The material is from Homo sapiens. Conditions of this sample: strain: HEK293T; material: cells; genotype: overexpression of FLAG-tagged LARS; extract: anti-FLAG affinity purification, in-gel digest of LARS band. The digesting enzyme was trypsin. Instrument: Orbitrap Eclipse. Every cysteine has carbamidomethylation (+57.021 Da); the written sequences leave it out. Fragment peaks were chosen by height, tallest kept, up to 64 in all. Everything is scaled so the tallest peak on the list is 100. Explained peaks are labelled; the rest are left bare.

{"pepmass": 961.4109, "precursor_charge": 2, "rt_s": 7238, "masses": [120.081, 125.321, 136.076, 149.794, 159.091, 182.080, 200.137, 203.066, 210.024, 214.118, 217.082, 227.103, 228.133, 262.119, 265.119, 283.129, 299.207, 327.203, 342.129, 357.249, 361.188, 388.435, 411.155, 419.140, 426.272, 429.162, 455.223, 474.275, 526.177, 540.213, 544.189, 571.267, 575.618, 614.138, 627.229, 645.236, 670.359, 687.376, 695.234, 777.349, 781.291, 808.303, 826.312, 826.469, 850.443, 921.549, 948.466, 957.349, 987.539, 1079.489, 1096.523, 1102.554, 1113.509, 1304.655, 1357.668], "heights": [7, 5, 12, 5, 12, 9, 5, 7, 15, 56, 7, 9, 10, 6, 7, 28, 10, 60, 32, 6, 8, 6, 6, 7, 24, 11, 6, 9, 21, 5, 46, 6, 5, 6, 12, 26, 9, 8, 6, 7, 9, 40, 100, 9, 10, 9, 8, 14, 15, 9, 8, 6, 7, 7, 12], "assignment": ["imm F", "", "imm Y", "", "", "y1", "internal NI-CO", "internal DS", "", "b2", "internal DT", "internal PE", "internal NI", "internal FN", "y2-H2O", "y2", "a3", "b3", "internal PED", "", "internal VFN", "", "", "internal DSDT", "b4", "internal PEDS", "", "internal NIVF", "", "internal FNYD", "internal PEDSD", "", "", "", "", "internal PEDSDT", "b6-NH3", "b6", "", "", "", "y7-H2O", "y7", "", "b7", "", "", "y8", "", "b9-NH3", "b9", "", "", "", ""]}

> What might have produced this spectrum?
VNIVFNYDMPEDSDTY, probability 0.99

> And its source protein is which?
ATP-dependent RNA helicase DDX39A (DDX39A, O00148), residues 355 to 370.

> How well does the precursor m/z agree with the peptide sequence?
The calculated m/z equals 961.4117; accordingly, the error equals -0.8 ppm.

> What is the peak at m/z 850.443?
m/z 850.443, ion b7, the first 7 residues (VNIVFNY), charge 1+.

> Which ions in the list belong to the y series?
y1, y2, y7 and y8.